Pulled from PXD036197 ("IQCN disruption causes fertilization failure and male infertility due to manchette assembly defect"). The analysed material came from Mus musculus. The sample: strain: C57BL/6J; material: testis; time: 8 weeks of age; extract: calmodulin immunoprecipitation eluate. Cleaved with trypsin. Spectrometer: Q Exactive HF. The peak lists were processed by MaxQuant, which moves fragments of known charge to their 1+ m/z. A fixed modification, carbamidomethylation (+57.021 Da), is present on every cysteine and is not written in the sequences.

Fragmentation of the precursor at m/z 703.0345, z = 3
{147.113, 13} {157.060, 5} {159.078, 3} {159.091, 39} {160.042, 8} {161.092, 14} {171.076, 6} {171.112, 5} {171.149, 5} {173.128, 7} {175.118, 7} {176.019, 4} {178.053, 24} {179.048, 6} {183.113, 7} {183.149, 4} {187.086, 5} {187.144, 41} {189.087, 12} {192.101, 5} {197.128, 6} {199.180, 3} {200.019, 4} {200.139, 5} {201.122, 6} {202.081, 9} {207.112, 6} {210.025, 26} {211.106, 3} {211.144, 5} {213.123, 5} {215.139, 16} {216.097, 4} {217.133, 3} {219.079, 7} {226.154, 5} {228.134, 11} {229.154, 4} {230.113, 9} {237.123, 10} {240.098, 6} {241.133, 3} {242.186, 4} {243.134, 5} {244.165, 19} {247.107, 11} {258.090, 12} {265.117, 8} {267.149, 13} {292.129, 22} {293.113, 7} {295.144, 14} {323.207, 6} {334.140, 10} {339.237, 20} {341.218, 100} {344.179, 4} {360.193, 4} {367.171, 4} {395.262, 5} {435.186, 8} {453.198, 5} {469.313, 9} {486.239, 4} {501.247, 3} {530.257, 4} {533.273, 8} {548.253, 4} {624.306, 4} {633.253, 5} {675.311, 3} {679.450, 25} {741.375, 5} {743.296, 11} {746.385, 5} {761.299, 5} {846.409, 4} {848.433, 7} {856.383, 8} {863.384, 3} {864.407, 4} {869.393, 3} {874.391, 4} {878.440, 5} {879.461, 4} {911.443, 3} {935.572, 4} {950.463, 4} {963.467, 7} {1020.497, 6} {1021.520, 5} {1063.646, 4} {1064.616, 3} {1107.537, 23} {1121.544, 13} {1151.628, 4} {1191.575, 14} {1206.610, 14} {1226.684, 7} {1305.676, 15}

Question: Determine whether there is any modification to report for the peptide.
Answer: No.

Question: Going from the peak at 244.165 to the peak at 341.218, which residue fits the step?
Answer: Between the peaks lies a gap of 97.053, matching proline (P), for which the residue mass is 97.053.

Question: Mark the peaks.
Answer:
* 147.11 = y1
* 159.09 = imm(W)
* 161.09 = a2
* 171.08 = b2-H2O
* 171.11 = y3(2+)
* 189.09 = b2
* 226.15 = y2-H2O
* 244.17 = y2
* 323.21 = y3-H2O
* 334.14 = b3-H2O
* 339.24 = PLK internal
* 341.22 = y3
* 344.18 = TIE internal
* 435.19 = b4-H2O
* 453.20 = b4
* 469.31 = y4
* 530.26 = TIEW internal
* 679.45 = y6
* 935.57 = y8
* 1226.68 = y10

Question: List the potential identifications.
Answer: STYTIEWYQQQPLKPPK, 99%

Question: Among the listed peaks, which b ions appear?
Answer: b2 and b4.

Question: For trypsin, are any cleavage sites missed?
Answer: No.